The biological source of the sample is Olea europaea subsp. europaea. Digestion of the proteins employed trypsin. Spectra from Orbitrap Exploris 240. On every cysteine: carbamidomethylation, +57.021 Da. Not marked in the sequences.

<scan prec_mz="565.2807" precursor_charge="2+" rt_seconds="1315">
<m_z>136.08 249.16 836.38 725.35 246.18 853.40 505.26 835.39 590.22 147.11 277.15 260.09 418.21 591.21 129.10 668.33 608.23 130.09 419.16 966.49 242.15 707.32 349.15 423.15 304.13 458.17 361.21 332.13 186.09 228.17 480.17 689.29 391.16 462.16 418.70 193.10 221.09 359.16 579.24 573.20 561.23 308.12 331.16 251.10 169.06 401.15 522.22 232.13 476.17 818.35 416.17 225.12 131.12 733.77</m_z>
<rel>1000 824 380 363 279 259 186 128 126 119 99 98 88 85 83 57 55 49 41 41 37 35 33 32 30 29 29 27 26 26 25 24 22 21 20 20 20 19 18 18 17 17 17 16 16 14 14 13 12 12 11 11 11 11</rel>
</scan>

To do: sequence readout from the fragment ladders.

Given a precursor m/z of 565.2807 and a charge of 2+, the neutral mass equals 1128.547 Da.

The y ladder begins at 19.018 (water plus a proton) and is read from the C-terminus:
y1 147.11: +128.09 = K
y2 246.18: +99.07 = V
y3 361.21: +115.03 = D
y5 505.26: +144.05 = a gap, perhaps G + S
y6 668.33: +163.07 = Y
y7 725.35: +57.02 = G
y8 853.40: +128.05 = Q
y9 966.49: +113.09 = L/I
Taking the last y ion from MH+ leaves 163.06 = Y

Result: YLQGY[144.05]DVK, incomplete where a mass is shown. L is written for L/I.

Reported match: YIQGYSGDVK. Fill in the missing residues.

144.05: SG, 144.053 by calculation
The peptide's calculated mass is 1128.545 Da.

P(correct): 0.99
Interpreted peaks: 147.11 -> y1 | 246.18 -> y2 | 361.21 -> y3 | 505.26 -> y5 | 668.33 -> y6 | 725.35 -> y7 | 853.40 -> y8 | 966.49 -> y9 | 277.15 -> b2 | 129.10 -> y1-H2O | 130.09 -> y1-NH3 | 228.17 -> y2-H2O | 835.39 -> y8-H2O | 836.38 -> y8-NH3 | 249.16 -> a2 | 186.09 -> internal QG | 193.10 -> internal GY-CO | 221.09 -> internal GY | 242.15 -> internal IQ | 251.10 -> internal YS | 260.09 -> internal SGD | 308.12 -> internal GYS | 349.15 -> internal QGY | 359.16 -> internal SGDV | 423.15 -> internal YSGD | 136.08 -> Imm-Y